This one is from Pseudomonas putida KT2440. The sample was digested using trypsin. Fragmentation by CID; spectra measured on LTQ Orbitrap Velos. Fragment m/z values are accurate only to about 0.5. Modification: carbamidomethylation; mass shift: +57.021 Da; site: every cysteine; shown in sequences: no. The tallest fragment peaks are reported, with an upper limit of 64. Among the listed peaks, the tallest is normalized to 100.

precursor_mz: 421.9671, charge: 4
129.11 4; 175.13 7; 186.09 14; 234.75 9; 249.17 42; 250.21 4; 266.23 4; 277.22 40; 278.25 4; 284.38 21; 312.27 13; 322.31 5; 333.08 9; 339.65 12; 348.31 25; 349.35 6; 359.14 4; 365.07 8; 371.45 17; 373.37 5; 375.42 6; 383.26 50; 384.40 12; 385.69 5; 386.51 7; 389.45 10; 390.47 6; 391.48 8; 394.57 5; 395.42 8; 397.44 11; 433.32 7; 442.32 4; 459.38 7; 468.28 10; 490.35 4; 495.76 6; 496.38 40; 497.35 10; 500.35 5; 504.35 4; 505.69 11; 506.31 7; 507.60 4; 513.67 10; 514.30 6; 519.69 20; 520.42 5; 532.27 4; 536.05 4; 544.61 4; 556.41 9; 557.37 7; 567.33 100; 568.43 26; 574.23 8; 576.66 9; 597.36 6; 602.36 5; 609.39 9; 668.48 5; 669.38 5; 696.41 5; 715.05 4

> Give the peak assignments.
{"284.38": "y2 +HK", "397.44": "y3 +I", "234.75": "y4^2+ +A", "597.36": "y5 +E", "668.48": "y6 +A", "371.45": "y10^3+", "715.05": "y13^2+ +SDD", "496.38": "y14^3+ +G", "459.38": "b5", "574.23": "b6 +D", "609.39": "b12^2+", "468.28": "y4 or b14^3+", "556.41": "y10^2+ or b6-H2O"}

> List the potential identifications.
KAGSDDTDKVAEAIHK (prob. 99%)

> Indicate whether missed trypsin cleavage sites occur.
Missed sites: 2, after K1 and K9.

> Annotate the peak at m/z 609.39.
The signal at m/z 609.39 corresponds to b12^2+, namely the first 12 residues (KAGSDDTDKVAE), charge 2+.

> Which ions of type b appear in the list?
b5, b6 and b12.

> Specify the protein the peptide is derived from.
Branched-chain amino acids ABC transporter-periplasmic leucine binding subunit (livK, Q88NR4), residues 316 to 331.